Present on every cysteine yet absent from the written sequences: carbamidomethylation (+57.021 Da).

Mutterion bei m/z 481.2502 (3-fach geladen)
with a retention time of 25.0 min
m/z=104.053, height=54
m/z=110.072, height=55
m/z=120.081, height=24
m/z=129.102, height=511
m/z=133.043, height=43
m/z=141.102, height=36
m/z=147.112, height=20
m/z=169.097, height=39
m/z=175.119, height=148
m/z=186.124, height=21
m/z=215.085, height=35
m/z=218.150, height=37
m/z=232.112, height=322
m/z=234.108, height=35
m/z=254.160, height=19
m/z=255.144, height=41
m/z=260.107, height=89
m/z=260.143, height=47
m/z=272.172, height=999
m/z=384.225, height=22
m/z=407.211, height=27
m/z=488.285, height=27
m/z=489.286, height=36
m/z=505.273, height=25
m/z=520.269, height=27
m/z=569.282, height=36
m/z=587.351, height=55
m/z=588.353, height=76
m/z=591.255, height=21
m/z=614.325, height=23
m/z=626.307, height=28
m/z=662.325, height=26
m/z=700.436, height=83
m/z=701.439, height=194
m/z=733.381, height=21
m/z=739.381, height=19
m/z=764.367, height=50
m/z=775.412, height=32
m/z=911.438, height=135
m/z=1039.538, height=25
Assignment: MKFGVQHGIGDPR, 0.90
Molecular formula: C63H100N20O17S; Precursor mass error: -0.6 ppm; Share of listed intensity explained: 41%; Bond coverage: 5 of 12; Source protein: Dehydrogenase (FRAAL2449, Q0RMZ8); Protein positions: 1-13; Neutral mass: 1440.729 Da; Order not fixed by the main ion series: M1-K2, G4-H7, G8-D11
Identified fragments:
104.053	immonium M
110.072	immonium H
120.081	immonium F
175.119	y1
254.160	y2-H2O
255.144	y2-NH3
260.143	b2
272.172	y2
407.211	b3
614.325	y6
733.381	y7-H2O

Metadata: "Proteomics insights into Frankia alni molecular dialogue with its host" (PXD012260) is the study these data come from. The sample material stems from Frankia alni ACN14a. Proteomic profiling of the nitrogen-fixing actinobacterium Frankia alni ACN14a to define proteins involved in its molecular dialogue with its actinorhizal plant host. Experimental condition: strain: ACN14a. Digestion enzyme: trypsin. The mass spectrometer was Q Exactive.